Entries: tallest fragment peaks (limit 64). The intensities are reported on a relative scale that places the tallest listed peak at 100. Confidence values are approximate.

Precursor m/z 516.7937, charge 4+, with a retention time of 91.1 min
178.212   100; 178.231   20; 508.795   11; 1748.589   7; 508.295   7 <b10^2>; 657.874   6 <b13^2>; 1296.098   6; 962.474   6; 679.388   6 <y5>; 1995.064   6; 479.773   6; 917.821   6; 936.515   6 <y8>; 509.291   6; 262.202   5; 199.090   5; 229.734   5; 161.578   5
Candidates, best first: {"HRPIGIGVQGLADAFILMR": 0.60}

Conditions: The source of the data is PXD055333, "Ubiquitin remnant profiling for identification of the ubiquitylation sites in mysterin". Species of origin: Homo sapiens. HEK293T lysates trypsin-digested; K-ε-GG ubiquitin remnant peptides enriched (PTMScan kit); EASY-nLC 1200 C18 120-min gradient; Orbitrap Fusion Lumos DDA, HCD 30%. Conditions of this sample: strain: HEK293T; material: cells; genotype: mysterin RING finger mutant (H4014N) overexpression; extract: K-ε-GG ubiquitin remnant peptide enrichment. Proteins were subjected to digestion with trypsin. Tandem mass spectra were obtained on Orbitrap Fusion Lumos by means of HCD fragmentation.